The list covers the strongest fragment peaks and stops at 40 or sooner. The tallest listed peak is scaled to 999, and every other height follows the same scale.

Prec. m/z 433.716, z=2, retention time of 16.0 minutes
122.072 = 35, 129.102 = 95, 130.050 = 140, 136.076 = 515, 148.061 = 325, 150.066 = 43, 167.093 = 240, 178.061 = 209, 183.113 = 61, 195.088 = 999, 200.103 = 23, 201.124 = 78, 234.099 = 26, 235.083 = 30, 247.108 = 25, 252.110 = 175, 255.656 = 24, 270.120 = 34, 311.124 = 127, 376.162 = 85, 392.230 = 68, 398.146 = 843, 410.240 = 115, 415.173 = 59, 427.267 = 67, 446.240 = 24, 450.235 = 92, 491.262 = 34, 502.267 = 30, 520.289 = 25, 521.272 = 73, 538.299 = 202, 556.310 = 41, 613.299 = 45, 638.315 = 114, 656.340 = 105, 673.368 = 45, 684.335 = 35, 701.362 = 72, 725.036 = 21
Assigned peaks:
y1-H2O 130.050
imm. Y 136.076
y1 148.061
a2 201.124
y2 311.124
b4-H2O 410.240
internal VKAQ 427.267
internal KAQY 491.262
b5-H2O 538.299
b5 556.310
y5 638.315
b6-H2O 701.362
Peptide candidates: {"EVKAQYE": "95%"}
Modifications: none; Molecular formula: C38H59N9O14; Theoretical neutral mass: 865.4181 Da; Intensity explained: 34%; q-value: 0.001; Termini: one end was not made by the enzyme

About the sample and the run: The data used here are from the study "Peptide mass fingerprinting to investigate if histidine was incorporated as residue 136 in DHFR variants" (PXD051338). Sample species: Escherichia coli. The study tests whether a D-arm-less suppressor tRNA (mini HisT) is accepted by the E. coli translation machinery. DHFR variants with a GTA codon at position 136 were made in a modified PURE in vitro translation system with or without mini HisT, and gel bands were analysed by peptide mass fingerprinting to see whether histidine or valine was incorporated at residue 136. Recorded for this sample: material: SDS-PAGE gel band of in vitro translated DHFR (PURE system); extract: in-gel Asp-N digest. Digestion was done with Asp-N. The data come from Orbitrap Exploris 480.